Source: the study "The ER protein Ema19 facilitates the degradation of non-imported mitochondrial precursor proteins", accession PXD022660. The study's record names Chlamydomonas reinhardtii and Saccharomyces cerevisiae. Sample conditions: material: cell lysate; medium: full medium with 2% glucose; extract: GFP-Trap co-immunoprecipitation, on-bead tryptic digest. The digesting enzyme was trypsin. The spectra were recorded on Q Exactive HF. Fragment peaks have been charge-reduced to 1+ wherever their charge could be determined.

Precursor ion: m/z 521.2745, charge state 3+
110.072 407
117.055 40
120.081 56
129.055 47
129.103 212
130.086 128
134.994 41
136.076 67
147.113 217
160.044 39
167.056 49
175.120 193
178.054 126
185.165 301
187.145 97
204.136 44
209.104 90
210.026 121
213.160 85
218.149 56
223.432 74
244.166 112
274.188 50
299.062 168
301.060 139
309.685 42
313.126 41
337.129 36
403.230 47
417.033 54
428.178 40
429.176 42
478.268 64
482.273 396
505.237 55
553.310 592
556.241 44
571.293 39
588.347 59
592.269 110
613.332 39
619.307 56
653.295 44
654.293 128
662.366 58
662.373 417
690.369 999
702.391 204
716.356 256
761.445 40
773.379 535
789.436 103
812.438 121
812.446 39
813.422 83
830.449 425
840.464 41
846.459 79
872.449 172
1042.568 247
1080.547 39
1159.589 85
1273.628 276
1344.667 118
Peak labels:
- 147.113: y1+ +K
- 218.149: y2+ +A
- 403.230: y4+ +NA
- 619.307: y6+ +SE
- 716.356: y7+ +P
- 773.379: y8+ +G
- 872.449: y9+ +V
- 1080.547: y11+ +AH
- 482.273: b4+
- 553.310: b5+ +A
- 690.369: b6+ +H
- 789.436: b7+ +V
- 846.459: b8+ +G
- 1159.589: b11+ +PSE
- 1273.628: b12+ +N
- 1344.667: b13+ +A
- 129.103: y1-H2O+
- 130.086: y1-NH3+
- 175.120: b3-H2O++
- 571.293: b11-H2O++
- 662.373: a6+
- 761.445: a7+
- 209.104: internal AH
- 428.178: internal PSEN
- 110.072: imm. H
Ranking: {"RPLDAHVGPSENAAK": 0.99}
PTMs: none | Molecular formula: C66H108N22O22 | Share of listed intensity explained: 61% | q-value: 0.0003 | From protein: Multisubstrate pseudouridine synthase 7 (PUS7, Q08647) | Protein positions: 11-25